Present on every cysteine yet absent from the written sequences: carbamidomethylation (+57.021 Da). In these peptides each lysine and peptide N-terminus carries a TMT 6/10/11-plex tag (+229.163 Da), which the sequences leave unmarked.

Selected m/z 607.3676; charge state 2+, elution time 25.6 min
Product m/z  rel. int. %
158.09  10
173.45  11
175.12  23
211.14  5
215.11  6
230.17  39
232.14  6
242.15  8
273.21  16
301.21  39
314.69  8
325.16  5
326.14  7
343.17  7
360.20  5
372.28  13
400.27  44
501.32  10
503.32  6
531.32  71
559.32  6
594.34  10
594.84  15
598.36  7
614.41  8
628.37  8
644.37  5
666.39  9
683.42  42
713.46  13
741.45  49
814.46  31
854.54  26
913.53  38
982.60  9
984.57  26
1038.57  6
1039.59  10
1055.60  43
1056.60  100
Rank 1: AVMPILQGR
Certainty: 99%
PTMs: only the fixed ones; Molecular formula: C51[13C]4H97N14[15N]O13S; Calculated monoisotopic mass: 1212.7216 Da; Mass error: -0.7 ppm; Neutral mass: 1212.721 Da; Order not shown by the fragments: none
Ions assigned: y1-17 at 158.09, y1 at 175.12, internal PI at 211.14, y2-17 at 215.11, whole tag at 230.17, y2 at 232.14, internal LQ at 242.15, a1 at 273.21, b1 at 301.21, y3-17 at 343.17, y3 at 360.20, a2 at 372.28, b2 at 400.27, a3 at 503.32, b3 at 531.32, precursor-18^2 at 598.36, b4 at 628.37, y6-17 at 666.39, y6 at 683.42, a5 at 713.46, b5 at 741.45, y7 at 814.46, b6 at 854.54, y8 at 913.53, b7 at 982.60

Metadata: Source species: Arabidopsis thaliana. Sample details: material: seedling. Digested with trypsin. Instrument: Q Exactive, HCD.